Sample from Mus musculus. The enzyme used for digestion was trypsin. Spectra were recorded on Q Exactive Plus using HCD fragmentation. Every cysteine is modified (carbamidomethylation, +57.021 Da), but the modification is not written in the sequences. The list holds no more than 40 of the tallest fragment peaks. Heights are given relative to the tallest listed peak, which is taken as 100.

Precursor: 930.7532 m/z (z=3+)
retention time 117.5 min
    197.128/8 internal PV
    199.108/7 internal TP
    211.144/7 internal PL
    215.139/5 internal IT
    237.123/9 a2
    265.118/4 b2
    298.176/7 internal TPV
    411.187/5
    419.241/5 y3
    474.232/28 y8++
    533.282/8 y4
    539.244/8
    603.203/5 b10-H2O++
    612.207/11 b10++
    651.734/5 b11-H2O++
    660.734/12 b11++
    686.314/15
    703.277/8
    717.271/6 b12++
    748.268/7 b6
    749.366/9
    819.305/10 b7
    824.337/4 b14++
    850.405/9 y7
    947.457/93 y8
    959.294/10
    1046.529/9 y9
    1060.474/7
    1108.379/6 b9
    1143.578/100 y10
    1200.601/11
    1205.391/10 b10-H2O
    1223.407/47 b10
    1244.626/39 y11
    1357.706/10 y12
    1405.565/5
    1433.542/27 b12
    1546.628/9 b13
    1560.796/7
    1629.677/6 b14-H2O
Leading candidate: TYCDAHACEDPLITPVPTSENPFR - high, 99%
Mods: only the fixed ones
Molecular formula: C120H180N32O41S2
Calculated monoisotopic mass: 2789.2425 Da
Precursor mass error: -1.7 ppm
Intensity explained: 86%
Backbone bonds with an ion: 14 of 23
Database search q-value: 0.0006
Protein: Guanine nucleotide-binding protein G(I)/G(S)/G(O) subunit gamma-3 (Gng3, P63216)
Taxon: Mus musculus
Observed mass: 2789.238 Da
Specificity: one end was not made by the enzyme
Order not fixed by the main ion series: T1-Y2, C3-H6, C8-E9, T18-E20, P22-R24